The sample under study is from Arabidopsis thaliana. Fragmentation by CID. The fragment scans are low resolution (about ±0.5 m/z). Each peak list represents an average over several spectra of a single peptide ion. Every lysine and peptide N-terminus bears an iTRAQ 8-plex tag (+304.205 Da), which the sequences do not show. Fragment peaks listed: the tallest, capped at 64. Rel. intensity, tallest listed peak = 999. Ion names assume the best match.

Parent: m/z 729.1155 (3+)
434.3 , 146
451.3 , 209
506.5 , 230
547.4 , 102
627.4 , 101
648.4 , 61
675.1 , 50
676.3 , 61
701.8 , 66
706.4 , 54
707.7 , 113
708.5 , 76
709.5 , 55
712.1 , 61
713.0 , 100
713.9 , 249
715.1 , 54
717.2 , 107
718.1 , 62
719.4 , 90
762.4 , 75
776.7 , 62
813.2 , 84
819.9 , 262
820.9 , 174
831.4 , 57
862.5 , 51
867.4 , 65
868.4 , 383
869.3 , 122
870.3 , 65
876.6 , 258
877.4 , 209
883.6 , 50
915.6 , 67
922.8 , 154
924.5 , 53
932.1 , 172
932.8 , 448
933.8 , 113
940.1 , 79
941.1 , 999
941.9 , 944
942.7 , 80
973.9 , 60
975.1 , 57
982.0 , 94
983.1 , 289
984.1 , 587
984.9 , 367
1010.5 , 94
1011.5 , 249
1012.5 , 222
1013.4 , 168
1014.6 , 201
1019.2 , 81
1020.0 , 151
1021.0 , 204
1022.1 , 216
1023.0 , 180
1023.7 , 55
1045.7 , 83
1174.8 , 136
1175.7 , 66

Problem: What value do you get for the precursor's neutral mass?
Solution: Using (m/z − 1.00728) × 3, the mass is 2184.325 Da.

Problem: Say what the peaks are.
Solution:
  451.3 y1 +K
  883.6 y2 +K
  1011.5 y4 +AG
  506.5 y4(2+)
  627.4 y6(2+) +LE
  876.6 y11(2+)
  434.3 b1 +E
  547.4 b2 +L
  648.4 b3 +T
  762.4 b4 +N
  932.8 b6 +GI
  1045.7 b7 +L
  1174.8 b8 +E
  868.4 b11(2+) +AGK
  915.6 b6-NH3
  933.8 b6 13C
  1175.7 b8 13C

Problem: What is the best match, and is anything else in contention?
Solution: ELTNGILEAGKK
Probability correct: 0.99

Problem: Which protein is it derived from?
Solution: Glutamate-1-semialdehyde 2,1-aminomutase 1, chloroplastic (GSA1, P42799), residues 379 to 390 (shared; other genes: 1).

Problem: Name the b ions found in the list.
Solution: b1, b2, b3, b4, b6, b7, b8 and b11.